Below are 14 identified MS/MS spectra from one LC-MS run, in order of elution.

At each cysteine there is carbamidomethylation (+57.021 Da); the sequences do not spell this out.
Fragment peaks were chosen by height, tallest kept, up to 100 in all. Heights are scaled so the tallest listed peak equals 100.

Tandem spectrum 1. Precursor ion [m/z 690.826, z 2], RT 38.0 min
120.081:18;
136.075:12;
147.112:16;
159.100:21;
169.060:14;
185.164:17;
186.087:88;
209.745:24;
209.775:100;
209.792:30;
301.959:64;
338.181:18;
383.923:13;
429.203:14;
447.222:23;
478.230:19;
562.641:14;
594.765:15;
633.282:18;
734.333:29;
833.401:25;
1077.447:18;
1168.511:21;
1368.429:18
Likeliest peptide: GQFNTVTADGNEK
Match confidence: very high
Explained intensity: 38%
Backbone bonds with an ion: 6 of 12
Peaks accounted for:
147.112 → y1
447.222 → y4
633.282 → y6
734.333 → y7
833.401 → y8
186.087 → b2
429.203 → y4-H2O
169.060 → b2-NH3
120.081 → imm. F

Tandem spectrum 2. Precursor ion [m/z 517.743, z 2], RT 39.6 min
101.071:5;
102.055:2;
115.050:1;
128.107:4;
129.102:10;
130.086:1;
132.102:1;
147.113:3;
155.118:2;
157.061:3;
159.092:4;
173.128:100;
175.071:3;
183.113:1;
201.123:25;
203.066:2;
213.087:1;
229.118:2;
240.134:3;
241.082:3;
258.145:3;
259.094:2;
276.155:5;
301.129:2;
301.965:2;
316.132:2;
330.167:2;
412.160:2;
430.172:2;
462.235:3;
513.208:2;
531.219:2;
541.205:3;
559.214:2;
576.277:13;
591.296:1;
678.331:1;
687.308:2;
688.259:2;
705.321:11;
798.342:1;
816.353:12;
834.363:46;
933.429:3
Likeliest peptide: TVEEGGWEK
Match confidence: very high
Explained intensity: 86%
Backbone bonds with an ion: 7 of 8
Peaks accounted for:
147.113 → y1
276.155 → y2
462.235 → y3
576.277 → y5
705.321 → y6
834.363 → y7
933.429 → y8
201.123 → b2
330.167 → b3
129.102 → y1-H2O
130.086 → y1-NH3
258.145 → y2-H2O
687.308 → y6-H2O
816.353 → y7-H2O
183.113 → b2-H2O
173.128 → a2
115.050 → int GG
229.118 → int VE
241.082 → int EE-H2O
259.094 → int EE
301.129 → int GGW
316.132 → int WE
430.172 → int EGGW
102.055 → imm. E
159.092 → imm. W

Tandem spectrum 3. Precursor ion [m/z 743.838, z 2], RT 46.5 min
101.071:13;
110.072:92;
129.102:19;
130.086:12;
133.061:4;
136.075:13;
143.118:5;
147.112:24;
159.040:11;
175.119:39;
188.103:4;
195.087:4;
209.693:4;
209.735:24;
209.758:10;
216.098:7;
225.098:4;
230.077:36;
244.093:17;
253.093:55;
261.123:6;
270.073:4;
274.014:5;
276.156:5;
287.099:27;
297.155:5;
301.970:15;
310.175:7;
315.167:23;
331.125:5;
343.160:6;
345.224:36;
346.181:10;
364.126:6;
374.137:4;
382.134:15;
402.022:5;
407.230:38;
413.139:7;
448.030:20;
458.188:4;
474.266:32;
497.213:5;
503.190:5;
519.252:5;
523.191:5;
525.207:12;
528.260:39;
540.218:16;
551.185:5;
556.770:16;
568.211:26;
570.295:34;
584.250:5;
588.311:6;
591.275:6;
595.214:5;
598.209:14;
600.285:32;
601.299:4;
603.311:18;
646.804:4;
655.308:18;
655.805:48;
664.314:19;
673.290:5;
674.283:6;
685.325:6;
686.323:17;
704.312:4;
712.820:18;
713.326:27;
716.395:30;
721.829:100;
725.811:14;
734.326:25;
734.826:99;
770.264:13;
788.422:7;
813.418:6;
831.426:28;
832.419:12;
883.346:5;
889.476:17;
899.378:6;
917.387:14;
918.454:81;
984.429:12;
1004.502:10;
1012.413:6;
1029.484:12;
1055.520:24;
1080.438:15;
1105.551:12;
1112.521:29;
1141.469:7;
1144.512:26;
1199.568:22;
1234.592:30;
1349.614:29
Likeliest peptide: HDETDTSLLENGR
Match confidence: high
Explained intensity: 21%
Backbone bonds with an ion: 9 of 12
Peaks accounted for:
175.119 → y1
346.181 → y3
588.311 → y5
788.422 → y7
889.476 → y8
1004.502 → y9
1105.551 → y10
1234.592 → y11
1349.614 → y12
253.093 → b2
382.134 → b3
598.209 → b5
899.378 → b8
570.295 → y5-H2O
364.126 → b3-H2O
225.098 → a2
110.072 → imm. H

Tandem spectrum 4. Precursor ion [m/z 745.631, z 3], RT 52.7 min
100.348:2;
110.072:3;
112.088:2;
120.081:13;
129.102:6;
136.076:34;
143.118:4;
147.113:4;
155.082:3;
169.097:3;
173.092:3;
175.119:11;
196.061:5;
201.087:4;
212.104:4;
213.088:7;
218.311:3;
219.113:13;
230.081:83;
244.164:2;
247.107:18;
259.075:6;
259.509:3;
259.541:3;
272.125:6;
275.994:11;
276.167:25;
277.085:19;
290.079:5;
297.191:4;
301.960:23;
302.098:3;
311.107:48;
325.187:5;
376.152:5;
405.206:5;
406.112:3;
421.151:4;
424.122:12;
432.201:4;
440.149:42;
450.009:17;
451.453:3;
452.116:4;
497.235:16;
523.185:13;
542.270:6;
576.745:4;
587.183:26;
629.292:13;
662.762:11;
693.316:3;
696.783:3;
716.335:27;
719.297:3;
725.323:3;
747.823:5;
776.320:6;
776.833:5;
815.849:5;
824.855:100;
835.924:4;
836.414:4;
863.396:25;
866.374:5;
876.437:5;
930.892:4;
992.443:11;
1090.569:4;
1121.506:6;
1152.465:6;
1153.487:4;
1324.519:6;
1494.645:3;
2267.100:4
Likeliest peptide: YM[+15.9949]EM[+15.9949]PGGLGDCEFSSHETR
Match confidence: very high
Explained intensity: 67%
Backbone bonds with an ion: 16 of 18
Peaks accounted for:
175.119 → y1
276.167 → y2
405.206 → y3
542.270 → y4
629.292 → y5
716.335 → y6
863.396 → y7
432.201 → y7(2+)
992.443 → y8
1152.465 → y9
576.745 → y9(2+)
1324.519 → y11
662.762 → y11(2+)
719.297 → y12(2+)
1494.645 → y13
747.823 → y13(2+)
776.320 → y14(2+)
824.855 → y15(2+)
311.107 → b2
440.149 → b3
587.183 → b4
815.849 → y15-H2O(2+)
247.107 → b2-CH4SO
376.152 → b3-CH4SO
523.185 → b4-CH4SO
155.082 → int PG
212.104 → int PGG
259.075 → int M[+15.9949]E-H2O
277.085 → int M[+15.9949]E
290.079 → int CE
325.187 → int PGGL
406.112 → int M[+15.9949]EM[+15.9949]-H2O
424.122 → int M[+15.9949]EM[+15.9949]
497.235 → int PGGLGD
110.072 → imm. H
112.088 → imm. R-NH3
120.081 → imm. F
136.076 → imm. Y

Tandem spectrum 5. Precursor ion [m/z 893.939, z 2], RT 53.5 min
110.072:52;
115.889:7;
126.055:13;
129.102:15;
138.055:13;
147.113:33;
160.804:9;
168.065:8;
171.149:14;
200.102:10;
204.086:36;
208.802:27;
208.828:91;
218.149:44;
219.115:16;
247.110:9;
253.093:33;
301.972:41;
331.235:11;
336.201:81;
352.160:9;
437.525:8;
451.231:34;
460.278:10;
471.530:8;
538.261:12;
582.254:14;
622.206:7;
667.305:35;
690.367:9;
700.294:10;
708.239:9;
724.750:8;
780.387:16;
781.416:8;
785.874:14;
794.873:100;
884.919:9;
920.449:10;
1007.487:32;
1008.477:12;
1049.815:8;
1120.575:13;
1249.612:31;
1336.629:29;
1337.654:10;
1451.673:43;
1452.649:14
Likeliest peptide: VVHDSELSTETEEIAK
Match confidence: very high
Explained intensity: 60%
Backbone bonds with an ion: 12 of 15
Peaks accounted for:
147.113 → y1
218.149 → y2
331.235 → y3
460.278 → y4
690.367 → y6
920.449 → y8
1007.487 → y9
1120.575 → y10
1249.612 → y11
1451.673 → y13
794.873 → y14(2+)
336.201 → b3
451.231 → b4
538.261 → b5
667.305 → b6
780.387 → b7
129.102 → y1-H2O
785.874 → y14-H2O(2+)
171.149 → a2
253.093 → int HD
352.160 → int VHD
110.072 → imm. H

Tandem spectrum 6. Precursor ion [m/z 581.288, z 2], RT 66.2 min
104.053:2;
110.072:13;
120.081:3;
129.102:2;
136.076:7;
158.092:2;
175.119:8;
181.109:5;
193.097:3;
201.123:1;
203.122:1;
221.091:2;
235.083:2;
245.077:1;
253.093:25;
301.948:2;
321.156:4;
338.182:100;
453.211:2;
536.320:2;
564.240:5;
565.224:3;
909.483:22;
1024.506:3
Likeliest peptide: HDPFEVYVR
Match confidence: high
Explained intensity: 39%
Backbone bonds with an ion: 4 of 8
Peaks accounted for:
175.119 → y1
536.320 → y4
909.483 → y7
1024.506 → y8
253.093 → b2
158.092 → y1-NH3
235.083 → b2-H2O
110.072 → imm. H
120.081 → imm. F
136.076 → imm. Y

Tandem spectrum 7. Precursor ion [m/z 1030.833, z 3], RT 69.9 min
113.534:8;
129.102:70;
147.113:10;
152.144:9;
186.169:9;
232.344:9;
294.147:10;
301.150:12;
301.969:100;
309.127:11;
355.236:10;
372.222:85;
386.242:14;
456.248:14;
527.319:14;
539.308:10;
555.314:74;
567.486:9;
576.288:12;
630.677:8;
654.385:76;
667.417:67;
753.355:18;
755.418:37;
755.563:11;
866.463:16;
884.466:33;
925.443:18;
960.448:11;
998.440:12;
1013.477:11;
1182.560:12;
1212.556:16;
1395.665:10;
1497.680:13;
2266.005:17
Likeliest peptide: LKGSPAIPGDKDEDGLADEGTVEFNYPQK
Match confidence: high
Explained intensity: 36%
Backbone bonds with an ion: 7 of 28
Peaks accounted for:
147.113 → y1
372.222 → y3
925.443 → y7
1182.560 → y10
1497.680 → y13
1212.556 → y22(2+)
386.242 → b4
667.417 → b7
129.102 → y1-H2O
301.150 → int GDK

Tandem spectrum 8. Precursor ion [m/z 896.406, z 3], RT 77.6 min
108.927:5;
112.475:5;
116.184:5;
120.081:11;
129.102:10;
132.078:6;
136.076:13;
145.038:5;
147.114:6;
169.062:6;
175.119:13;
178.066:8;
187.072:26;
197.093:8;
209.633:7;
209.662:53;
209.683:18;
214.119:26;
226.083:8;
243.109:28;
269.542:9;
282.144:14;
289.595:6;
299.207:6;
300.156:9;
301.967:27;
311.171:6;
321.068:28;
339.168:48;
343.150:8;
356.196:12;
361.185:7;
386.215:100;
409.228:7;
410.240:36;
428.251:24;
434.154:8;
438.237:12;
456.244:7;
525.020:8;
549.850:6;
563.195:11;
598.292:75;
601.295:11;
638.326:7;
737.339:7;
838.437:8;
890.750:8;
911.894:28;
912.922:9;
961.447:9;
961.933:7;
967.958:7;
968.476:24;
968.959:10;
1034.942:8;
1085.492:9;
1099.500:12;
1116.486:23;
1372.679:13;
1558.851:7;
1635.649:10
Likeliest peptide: EGLGVYM[+15.9949]VSFDRPGYAESDPDPNR
Match confidence: high
Explained intensity: 49%
Backbone bonds with an ion: 11 of 23
Peaks accounted for:
175.119 → y1
386.215 → y3
598.292 → y5
737.339 → y13(2+)
911.894 → y16(2+)
961.447 → y17(2+)
1034.942 → y18(2+)
1116.486 → y19(2+)
187.072 → b2
300.156 → b3
456.244 → b5
1099.500 → b10
169.062 → b2-H2O
282.144 → b3-H2O
339.168 → b4-H2O
438.237 → b5-H2O
601.295 → b6-H2O
1085.492 → b20-NH3(2+)
428.251 → a5
120.081 → imm. F
136.076 → imm. Y

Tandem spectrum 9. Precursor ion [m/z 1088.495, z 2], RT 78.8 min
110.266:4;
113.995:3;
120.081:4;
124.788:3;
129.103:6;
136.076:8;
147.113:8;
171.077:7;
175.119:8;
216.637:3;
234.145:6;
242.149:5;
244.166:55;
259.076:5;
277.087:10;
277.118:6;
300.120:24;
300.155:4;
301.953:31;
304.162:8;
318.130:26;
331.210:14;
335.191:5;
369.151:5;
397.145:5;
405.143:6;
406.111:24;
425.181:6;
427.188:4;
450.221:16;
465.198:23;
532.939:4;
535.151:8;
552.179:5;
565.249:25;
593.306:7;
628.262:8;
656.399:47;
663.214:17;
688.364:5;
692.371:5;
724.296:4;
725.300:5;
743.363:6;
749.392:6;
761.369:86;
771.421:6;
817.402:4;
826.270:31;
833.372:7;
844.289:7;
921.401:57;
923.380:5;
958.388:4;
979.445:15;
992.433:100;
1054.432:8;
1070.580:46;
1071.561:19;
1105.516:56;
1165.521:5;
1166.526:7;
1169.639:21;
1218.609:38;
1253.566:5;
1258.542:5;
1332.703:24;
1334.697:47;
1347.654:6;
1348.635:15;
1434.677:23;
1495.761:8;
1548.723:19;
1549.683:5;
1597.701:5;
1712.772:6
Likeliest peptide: STEFYNSELIACPVDDTSK
Match confidence: very high
Explained intensity: 50%
Backbone bonds with an ion: 15 of 18
Peaks accounted for:
147.113 → y1
234.145 → y2
335.191 → y3
450.221 → y4
565.249 → y5
761.369 → y7
921.401 → y8
992.433 → y9
1105.516 → y10
1218.609 → y11
1347.654 → y12
1434.677 → y13
1548.723 → y14
318.130 → b3
465.198 → b4
628.262 → b5
958.388 → b8
129.103 → y1-H2O
743.363 → y7-H2O
171.077 → b2-H2O
300.120 → b3-H2O
724.296 → b6-H2O
1054.432 → b9-NH3
1166.526 → b10-H2O
277.118 → int EF
425.181 → int FYN
120.081 → imm. F
136.076 → imm. Y

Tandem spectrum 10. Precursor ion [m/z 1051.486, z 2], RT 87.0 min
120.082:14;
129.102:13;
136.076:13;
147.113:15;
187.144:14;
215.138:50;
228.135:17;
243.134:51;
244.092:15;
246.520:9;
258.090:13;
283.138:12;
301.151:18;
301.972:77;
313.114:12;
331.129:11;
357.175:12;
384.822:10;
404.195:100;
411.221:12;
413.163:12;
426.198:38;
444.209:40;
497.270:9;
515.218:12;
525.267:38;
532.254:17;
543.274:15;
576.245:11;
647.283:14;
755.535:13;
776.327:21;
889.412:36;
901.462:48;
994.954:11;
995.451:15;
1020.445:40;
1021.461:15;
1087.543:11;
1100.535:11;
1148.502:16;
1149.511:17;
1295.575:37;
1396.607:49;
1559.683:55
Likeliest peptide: IENSVYTFQMLEDQPCK
Match confidence: very high
Explained intensity: 73%
Backbone bonds with an ion: 15 of 16
Peaks accounted for:
147.113 → y1
404.195 → y3
532.254 → y4
647.283 → y5
776.327 → y6
889.412 → y7
1020.445 → y8
1148.502 → y9
1295.575 → y10
1396.607 → y11
1559.683 → y12
994.954 → y16(2+)
243.134 → b2
357.175 → b3
444.209 → b4
543.274 → b5
129.102 → y1-H2O
515.218 → y4-NH3
426.198 → b4-H2O
525.267 → b5-H2O
215.138 → a2
244.092 → int EN
258.090 → int PC
283.138 → int NSV-H2O
301.151 → int NSV
120.082 → imm. F
136.076 → imm. Y
995.451 → y16(2+) isotope
1149.511 → y9 isotope

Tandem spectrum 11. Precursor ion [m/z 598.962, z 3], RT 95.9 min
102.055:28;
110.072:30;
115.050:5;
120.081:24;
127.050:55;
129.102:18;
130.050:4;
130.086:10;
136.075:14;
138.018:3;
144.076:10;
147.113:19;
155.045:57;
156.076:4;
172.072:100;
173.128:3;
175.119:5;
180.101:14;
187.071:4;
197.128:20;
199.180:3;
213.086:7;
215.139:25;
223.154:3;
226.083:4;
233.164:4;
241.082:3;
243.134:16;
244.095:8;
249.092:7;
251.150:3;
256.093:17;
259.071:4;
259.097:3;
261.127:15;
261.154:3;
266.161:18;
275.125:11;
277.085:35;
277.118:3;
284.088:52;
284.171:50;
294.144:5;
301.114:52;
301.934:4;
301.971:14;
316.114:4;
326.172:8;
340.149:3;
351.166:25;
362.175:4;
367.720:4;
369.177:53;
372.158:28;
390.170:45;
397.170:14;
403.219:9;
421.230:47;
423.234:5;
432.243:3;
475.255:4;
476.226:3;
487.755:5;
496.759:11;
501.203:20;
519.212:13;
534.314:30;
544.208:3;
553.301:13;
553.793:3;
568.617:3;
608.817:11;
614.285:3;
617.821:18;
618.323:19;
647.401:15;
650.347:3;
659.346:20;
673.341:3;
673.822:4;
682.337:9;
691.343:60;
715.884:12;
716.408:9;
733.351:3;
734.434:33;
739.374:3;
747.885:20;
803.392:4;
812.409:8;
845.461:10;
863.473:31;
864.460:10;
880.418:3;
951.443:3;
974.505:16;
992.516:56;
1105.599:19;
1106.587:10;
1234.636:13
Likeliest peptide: GNELM[+15.9949]EIEESLLHHK
Match confidence: very high
Explained intensity: 74%
Backbone bonds with an ion: 13 of 14
Peaks accounted for:
147.113 → y1
284.171 → y2
421.230 → y3
534.314 → y4
647.401 → y5
734.434 → y6
367.720 → y6(2+)
863.473 → y7
432.243 → y7(2+)
992.516 → y8
496.759 → y8(2+)
1105.599 → y9
553.301 → y9(2+)
1234.636 → y10
617.821 → y10(2+)
691.343 → y11(2+)
747.885 → y12(2+)
812.409 → y13(2+)
172.072 → b2
301.114 → b3
129.102 → y1-H2O
130.086 → y1-NH3
266.161 → y2-H2O
403.219 → y3-H2O
845.461 → y7-H2O
423.234 → y7-H2O(2+)
974.505 → y8-H2O
487.755 → y8-H2O(2+)
608.817 → y10-H2O(2+)
659.346 → y11-CH4SO(2+)
682.337 → y11-H2O(2+)
715.884 → y12-CH4SO(2+)
739.374 → y12-NH3(2+)
155.045 → b2-NH3
284.088 → b3-NH3
397.170 → b4-NH3
544.208 → b5-NH3
144.076 → a2
215.139 → int EL-CO
223.154 → int LH-CO
226.083 → int NE-H2O
243.134 → int EL
244.095 → int NE
249.092 → int M[+15.9949]E-CO
251.150 → int LH
261.127 → int LM[+15.9949]
275.125 → int HH
277.085 → int M[+15.9949]E
372.158 → int ELM[+15.9949]-H2O
390.170 → int ELM[+15.9949]
519.212 → int ELM[+15.9949]E
102.055 → imm. E
110.072 → imm. H
618.323 → y10(2+) isotope

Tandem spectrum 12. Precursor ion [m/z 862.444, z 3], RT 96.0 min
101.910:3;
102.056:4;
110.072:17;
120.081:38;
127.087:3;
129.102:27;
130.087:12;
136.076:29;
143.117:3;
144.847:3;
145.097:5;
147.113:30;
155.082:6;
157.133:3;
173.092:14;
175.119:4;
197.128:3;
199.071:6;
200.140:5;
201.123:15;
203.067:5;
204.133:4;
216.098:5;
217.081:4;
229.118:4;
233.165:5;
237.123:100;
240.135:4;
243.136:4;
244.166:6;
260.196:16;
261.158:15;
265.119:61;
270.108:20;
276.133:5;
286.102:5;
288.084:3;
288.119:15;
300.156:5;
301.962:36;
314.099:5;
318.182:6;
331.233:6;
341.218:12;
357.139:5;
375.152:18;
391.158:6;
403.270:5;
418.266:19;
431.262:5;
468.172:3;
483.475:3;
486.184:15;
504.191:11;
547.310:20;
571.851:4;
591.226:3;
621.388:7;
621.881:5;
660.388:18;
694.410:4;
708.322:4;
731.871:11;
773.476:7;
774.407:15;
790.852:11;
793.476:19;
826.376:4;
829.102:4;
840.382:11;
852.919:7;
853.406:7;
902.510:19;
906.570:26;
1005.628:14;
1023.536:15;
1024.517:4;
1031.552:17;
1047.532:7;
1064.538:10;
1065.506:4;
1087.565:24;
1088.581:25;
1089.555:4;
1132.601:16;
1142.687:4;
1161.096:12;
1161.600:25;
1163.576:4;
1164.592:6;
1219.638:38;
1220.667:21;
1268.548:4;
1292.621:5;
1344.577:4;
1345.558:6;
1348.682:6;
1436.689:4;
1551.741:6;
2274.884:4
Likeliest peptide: TYFGADSEEKTDVHVIVASLYLK
Match confidence: very high
Explained intensity: 47%
Backbone bonds with an ion: 11 of 22
Peaks accounted for:
147.113 → y1
260.196 → y2
694.410 → y6
793.476 → y7
906.570 → y8
1005.628 → y9
1142.687 → y10
571.851 → y10(2+)
621.388 → y11(2+)
1023.536 → y18(2+)
1087.565 → y20(2+)
1161.096 → y21(2+)
774.407 → y21(3+)
265.119 → b2
1344.577 → b12
790.852 → b14(2+)
840.382 → b15(2+)
1163.576 → b21(2+)
129.102 → y1-H2O
130.087 → y1-NH3
237.123 → a2
276.133 → int FGA
391.158 → int FGAD
102.056 → imm. E
110.072 → imm. H
120.081 → imm. F
136.076 → imm. Y
1161.600 → y21(2+) isotope
Another precursor seems to contribute: ATDSESTEEIIESALK, charge 2, m/z 861.92; its peaks: b2 173.092, b3 288.119, y3 331.233, b4 375.152, y4 418.266, b5 504.191, y5 547.310, b6 591.226, y6 660.388, y7 773.476, y11 1219.638, y12 1348.682

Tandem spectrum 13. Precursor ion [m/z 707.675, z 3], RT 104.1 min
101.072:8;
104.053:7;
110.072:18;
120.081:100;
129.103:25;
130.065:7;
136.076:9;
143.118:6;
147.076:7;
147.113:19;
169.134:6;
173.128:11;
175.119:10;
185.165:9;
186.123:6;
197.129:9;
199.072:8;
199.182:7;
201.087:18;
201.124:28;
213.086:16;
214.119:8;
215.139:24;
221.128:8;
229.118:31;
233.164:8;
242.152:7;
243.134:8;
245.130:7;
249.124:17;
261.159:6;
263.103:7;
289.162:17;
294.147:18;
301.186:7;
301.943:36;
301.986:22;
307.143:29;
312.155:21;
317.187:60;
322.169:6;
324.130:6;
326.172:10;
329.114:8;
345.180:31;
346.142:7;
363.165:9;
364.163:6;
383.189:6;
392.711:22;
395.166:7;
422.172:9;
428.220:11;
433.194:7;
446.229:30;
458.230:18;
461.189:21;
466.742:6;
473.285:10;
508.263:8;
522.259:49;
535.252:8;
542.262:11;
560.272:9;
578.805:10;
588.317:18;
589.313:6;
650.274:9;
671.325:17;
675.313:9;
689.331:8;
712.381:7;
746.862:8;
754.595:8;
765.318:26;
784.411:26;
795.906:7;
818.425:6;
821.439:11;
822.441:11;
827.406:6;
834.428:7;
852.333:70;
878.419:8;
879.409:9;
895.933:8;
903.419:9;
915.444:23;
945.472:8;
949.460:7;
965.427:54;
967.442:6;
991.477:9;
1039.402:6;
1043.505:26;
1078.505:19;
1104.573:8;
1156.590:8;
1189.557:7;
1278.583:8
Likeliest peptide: DAHHPLLMQILSDDLDCK
Match confidence: very high
Explained intensity: 37%
Backbone bonds with an ion: 14 of 17
Peaks accounted for:
147.113 → y1
307.143 → y2
422.172 → y3
535.252 → y4
650.274 → y5
765.318 → y6
852.333 → y7
965.427 → y8
1078.505 → y9
324.130 → b3
461.189 → b4
671.325 → b6
784.411 → b7
392.711 → b7(2+)
915.444 → b8
458.230 → b8(2+)
1043.505 → b9
522.259 → b9(2+)
1156.590 → b10
578.805 → b10(2+)
129.103 → y1-H2O
1189.557 → y10-NH3
433.194 → a4
101.072 → imm. Q
104.053 → imm. M
110.072 → imm. H

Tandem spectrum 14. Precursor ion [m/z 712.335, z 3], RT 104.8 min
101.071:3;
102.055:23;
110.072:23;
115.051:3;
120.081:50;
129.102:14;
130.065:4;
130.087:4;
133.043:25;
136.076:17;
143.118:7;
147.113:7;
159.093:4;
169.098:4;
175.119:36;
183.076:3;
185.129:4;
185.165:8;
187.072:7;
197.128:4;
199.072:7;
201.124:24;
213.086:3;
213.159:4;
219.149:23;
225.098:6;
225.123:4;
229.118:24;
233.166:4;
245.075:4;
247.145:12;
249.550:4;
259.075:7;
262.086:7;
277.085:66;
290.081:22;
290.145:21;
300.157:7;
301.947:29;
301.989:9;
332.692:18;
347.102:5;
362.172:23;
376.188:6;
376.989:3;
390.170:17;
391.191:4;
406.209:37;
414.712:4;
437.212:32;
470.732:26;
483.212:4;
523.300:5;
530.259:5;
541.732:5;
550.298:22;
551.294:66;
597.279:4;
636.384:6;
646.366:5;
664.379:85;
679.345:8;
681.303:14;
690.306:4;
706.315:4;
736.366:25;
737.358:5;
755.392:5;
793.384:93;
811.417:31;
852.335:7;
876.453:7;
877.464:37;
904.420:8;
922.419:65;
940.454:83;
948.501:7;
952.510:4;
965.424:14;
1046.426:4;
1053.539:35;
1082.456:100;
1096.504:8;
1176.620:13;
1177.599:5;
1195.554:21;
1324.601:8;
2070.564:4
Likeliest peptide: HSVNLIM[+15.9949]ELCEGGELFDR
Match confidence: very high
Explained intensity: 72%
Backbone bonds with an ion: 14 of 17
Peaks accounted for:
175.119 → y1
290.145 → y2
437.212 → y3
550.298 → y4
679.345 → y5
736.366 → y6
793.384 → y7
922.419 → y8
1082.456 → y9
541.732 → y9(2+)
1195.554 → y10
225.098 → b2
551.294 → b5
664.379 → b6
332.692 → b6(2+)
811.417 → b7
406.209 → b7(2+)
940.454 → b8
470.732 → b8(2+)
1053.539 → b9
904.420 → y8-H2O
646.366 → b6-H2O
876.453 → b8-CH4SO
523.300 → a5
636.384 → a6
115.051 → int GG
187.072 → int EG
259.075 → int M[+15.9949]E-H2O
262.086 → int CE-CO
277.085 → int M[+15.9949]E
290.081 → int CE
300.157 → int GEL
347.102 → int CEG
376.188 → int LFD
390.170 → int IM[+15.9949]E
102.055 → imm. E
110.072 → imm. H
120.081 → imm. F
133.043 → imm. C(cam)

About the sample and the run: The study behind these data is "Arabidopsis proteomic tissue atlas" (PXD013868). This sample is of Arabidopsis thaliana origin. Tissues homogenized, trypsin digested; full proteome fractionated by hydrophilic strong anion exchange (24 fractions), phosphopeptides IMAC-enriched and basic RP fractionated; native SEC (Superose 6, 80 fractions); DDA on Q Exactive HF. The sample: strain: Columbia-0; genotype: wild type. The proteins had been digested by trypsin. Instrument: Q Exactive HF, HCD.